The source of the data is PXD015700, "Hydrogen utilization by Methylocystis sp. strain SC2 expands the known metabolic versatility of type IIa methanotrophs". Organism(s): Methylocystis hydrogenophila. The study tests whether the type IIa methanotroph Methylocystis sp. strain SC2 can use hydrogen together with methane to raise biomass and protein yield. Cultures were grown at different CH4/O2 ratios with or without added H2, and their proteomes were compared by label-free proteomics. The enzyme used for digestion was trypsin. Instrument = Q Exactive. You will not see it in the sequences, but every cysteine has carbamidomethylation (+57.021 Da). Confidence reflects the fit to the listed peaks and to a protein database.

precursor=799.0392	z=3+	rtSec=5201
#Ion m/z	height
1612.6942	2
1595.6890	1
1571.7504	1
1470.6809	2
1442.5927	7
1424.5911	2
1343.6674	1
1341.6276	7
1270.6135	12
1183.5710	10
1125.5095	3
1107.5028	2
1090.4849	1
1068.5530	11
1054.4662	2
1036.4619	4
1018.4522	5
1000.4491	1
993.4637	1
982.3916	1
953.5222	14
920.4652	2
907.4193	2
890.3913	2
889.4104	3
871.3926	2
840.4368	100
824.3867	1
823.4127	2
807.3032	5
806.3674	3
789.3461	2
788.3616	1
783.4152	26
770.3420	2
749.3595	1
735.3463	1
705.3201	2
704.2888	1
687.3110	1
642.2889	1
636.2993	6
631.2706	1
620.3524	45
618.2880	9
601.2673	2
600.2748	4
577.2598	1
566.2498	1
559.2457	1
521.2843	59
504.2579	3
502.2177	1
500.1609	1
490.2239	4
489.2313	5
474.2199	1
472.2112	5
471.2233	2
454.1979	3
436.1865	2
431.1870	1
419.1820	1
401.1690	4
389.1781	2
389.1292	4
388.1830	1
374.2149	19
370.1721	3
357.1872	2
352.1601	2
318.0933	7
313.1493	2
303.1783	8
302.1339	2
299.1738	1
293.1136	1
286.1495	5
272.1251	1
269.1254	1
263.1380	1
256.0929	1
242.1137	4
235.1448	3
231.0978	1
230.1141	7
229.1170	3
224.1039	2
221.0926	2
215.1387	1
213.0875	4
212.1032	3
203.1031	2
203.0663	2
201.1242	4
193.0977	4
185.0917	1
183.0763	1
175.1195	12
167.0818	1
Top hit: GTTQTFSTTEASDDLGYVFAQR 0.99
Error: -0.7 ppm; Share of listed intensity explained: 83%; Bond coverage: 17 of 21; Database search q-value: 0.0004; Protein match: TonB-dependent receptor (EHO51_18565, A0A3G8MAD8); Residues: 531-552; Observed mass: 2394.096 Da
Peak identities:
175.1195	y1
303.1783	y2
374.2149	y3
521.2843	y4
620.3524	y5
783.4152	y6
840.4368	y7
953.5222	y8
1068.5530	y9
1183.5710	y10
1270.6135	y11
1470.6809	y13
1571.7504	y14
388.1830	b4
489.2313	b5
636.2993	b6
824.3867	b8
1054.4662	b10
1125.5095	b11
1442.5927	b14
1612.6942	b16
286.1495	y2-NH3
357.1872	y3-NH3
504.2579	y4-NH3
823.4127	y7-NH3
242.1137	b3-H2O
370.1721	b4-H2O
471.2233	b5-H2O
618.2880	b6-H2O
705.3201	b7-H2O
806.3674	b8-H2O
907.4193	b9-H2O
1036.4619	b10-H2O
1107.5028	b11-H2O
1424.5911	b14-H2O
185.0917	int(TT-H2O)
193.0977	int(GY-CO)
201.1242	int(DL-CO)
203.0663	int(SD)
203.1031	int(TT)
212.1032	int(TQ-H2O)
213.0875	int(TE-H2O)
221.0926	int(GY)
229.1170	int(DL)
230.1141	int(TQ)
231.0978	int(TE)
235.1448	int(YV-CO)
263.1380	int(YV)
302.1339	int(TEA)
318.0933	int(SDD)
389.1292	int(ASDD)
401.1690	int(DDLG)